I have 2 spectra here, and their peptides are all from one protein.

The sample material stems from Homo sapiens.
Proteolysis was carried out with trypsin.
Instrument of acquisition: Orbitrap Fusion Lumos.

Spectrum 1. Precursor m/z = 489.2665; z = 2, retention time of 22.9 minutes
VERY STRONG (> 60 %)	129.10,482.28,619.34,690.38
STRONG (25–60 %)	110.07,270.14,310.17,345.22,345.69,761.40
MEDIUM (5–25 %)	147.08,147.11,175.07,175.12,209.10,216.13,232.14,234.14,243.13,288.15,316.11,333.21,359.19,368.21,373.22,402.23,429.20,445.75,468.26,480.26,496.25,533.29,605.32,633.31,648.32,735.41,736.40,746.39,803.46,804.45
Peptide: SSLAHHLGR
Confidence in the match: 99%
Assigned peaks: imm H 110.07, a2 147.08, b2 175.07, y1 175.12, internal-AH 209.10, y2 232.14, b3-18 270.14, b3 288.15, y5^2 310.17, y3 345.22, y6^2 345.69, b4 359.19, y7^2 402.23, y8^2 445.75, a5 468.26, p-18^2 480.26, y4 482.28, b5 496.25, a6 605.32, y5 619.34, b6 633.31, y6 690.38, b7 746.39, y7 803.46

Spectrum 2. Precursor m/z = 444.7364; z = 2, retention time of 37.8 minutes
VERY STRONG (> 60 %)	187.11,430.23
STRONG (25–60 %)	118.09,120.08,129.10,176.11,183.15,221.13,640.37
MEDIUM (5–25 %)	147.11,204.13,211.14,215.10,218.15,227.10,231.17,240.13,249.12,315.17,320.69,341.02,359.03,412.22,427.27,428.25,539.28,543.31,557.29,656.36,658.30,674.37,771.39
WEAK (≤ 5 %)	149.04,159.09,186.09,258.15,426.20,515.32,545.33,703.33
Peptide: DVEKGELV
Confidence in the match: 95%
Assigned peaks: y1 118.09, a2 187.11, b2 215.10, y2 231.17, internal-EKG 315.17, internal-KGEL 428.25, y5 545.33, y6-18 656.36, b6 658.30, y6 674.37, b7 771.39

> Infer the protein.
Retinol dehydrogenase 11 (RDH11, Q8TC12).

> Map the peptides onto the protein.
DVEKGELV (74-81), SSLAHHLGR (176-184).

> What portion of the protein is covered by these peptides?
They cover 17 of 318 residues (5%).